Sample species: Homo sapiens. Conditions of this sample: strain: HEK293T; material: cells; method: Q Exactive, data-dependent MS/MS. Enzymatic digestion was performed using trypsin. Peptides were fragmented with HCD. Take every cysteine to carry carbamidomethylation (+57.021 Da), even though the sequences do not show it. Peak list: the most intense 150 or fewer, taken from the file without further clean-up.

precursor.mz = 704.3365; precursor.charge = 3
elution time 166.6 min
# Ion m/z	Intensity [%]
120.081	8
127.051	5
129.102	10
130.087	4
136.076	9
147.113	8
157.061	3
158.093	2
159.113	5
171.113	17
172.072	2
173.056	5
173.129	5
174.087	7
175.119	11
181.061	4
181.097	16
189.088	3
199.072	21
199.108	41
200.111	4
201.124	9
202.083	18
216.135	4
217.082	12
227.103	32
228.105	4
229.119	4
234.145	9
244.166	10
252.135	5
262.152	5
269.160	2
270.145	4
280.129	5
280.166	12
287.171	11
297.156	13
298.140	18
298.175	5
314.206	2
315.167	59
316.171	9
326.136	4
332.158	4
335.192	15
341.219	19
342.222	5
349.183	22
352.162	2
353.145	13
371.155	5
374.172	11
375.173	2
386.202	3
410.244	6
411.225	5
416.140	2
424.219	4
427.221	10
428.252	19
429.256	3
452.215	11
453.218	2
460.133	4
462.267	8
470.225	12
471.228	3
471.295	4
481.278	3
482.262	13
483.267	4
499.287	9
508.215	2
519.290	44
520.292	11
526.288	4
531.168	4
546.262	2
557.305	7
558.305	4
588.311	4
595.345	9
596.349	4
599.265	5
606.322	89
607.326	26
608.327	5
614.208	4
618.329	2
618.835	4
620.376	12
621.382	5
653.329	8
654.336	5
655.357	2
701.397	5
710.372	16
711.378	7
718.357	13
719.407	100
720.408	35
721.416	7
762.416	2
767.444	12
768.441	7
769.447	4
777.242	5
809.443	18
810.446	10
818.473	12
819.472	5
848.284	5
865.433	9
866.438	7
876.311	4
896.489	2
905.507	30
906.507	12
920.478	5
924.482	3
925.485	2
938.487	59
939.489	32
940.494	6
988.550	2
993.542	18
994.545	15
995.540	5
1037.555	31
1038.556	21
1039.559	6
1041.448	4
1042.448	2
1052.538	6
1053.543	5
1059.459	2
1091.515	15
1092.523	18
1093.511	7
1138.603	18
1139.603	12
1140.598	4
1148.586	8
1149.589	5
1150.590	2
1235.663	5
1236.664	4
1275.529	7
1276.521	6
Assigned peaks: y1 (175.119), y2 (262.152), y3 (349.183), y4 (462.267), y5 (519.290), y6 (606.322), y7 (719.407), y8 (818.473), y9 (905.507), y10 (1052.538), b2 (202.083), b3 (315.167), b4 (428.252), b5 (499.287), b11 (1059.459), y1-17 (158.093), y3-17 (332.158), y6-18 (588.311), y7-18 (701.397), y10-64 (988.550), b3-18 (297.156), b3-17 (298.140), b4-18 (410.244), b4-17 (411.225), b5-18 (481.278), b5-17 (482.262), b11-18 (1041.448), b13-18 (1275.529), a2 (174.087), a3 (287.171), a5 (471.295), int. GI (171.113), int. GD (173.056), int. SL-28 (173.129), int. DT-28 (189.088), int. DT-18 (199.072), int. SL (201.124), int. DT (217.082), int. SLL (314.206), b3 M+1 (316.171), b4 M+1 (429.256), b5-17 M+1 (483.267), y5 M+1 (520.292), y6 M+1 (607.326), y6 M+2 (608.327), y7 M+1 (720.408), y7 M+2 (721.416), y8 M+1 (819.472), y9 M+1 (906.507), b11-18 M+1 (1042.448), y10 M+1 (1053.543)
Candidate sequences: {"NSLLAGGDDDTM[+15.9949]SVISGISSR": 0.99}
Modifications: oxidation on M12
Chemical formula: C84H143N25O36S
Precursor mass error: +1.3 ppm
Cleavages seen: 14 of 20
Taxon: Homo sapiens